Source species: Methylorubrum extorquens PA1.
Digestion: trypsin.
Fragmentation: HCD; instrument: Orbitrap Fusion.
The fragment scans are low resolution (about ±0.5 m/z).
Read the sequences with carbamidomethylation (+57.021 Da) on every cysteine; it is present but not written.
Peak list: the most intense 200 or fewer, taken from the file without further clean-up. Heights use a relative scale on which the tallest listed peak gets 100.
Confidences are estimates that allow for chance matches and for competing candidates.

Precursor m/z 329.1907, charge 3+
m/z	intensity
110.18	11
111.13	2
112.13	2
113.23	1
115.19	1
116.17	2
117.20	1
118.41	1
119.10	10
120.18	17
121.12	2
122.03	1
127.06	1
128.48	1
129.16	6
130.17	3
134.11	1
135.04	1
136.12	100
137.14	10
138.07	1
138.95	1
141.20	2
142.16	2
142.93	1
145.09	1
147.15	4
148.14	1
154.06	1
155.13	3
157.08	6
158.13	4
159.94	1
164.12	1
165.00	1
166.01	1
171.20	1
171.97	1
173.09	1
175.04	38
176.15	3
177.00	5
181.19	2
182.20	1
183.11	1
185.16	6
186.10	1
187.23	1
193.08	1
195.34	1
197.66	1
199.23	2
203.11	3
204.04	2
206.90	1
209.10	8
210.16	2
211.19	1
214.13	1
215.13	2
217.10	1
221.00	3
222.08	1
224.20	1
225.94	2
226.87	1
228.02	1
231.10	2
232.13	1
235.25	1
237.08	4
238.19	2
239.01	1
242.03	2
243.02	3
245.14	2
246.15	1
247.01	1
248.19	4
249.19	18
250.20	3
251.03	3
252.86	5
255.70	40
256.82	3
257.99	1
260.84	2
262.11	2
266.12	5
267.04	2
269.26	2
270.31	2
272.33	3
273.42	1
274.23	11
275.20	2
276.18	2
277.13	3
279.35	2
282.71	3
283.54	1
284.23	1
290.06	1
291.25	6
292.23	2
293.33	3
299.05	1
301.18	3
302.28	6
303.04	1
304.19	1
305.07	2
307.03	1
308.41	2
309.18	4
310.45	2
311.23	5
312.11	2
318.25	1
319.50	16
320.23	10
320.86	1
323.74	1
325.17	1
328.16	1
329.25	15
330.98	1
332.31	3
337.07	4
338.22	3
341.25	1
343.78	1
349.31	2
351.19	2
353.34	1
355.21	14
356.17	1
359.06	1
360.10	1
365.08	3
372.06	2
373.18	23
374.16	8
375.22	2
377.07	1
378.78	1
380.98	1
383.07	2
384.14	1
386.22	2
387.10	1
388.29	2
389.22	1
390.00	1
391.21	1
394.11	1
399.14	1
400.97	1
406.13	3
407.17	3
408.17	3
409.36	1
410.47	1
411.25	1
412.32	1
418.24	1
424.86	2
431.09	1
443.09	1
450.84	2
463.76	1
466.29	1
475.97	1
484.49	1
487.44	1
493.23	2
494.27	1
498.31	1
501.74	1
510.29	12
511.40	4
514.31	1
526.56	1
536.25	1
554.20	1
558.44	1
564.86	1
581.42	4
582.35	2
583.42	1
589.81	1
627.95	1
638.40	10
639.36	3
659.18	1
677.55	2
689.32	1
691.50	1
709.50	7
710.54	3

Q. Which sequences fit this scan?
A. YLAGAHVVR (99%)

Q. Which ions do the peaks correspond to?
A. 110.18 -> imm H, 136.12 -> imm Y, 175.04 -> y_1, 249.19 -> a_2, 255.70 -> y_4++, 274.23 -> y_2, 277.13 -> b_2, 319.50 -> y_6++, 355.21 -> y_7++ or y_3-H2O, 373.18 -> y_3, 374.16 -> y_3 isotope, 510.29 -> y_4, 511.40 -> y_4 isotope, 581.42 -> y_5, 582.35 -> y_5 isotope, 638.40 -> y_6, 639.36 -> y_6 isotope, 709.50 -> y_7, 710.54 -> y_7 isotope

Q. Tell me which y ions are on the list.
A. y1, y2, y3, y4, y5, y6 and y7.

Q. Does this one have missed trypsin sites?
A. No.

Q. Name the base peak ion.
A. At m/z 136.12: imm Y, corresponding to the immonium ion of tyrosine.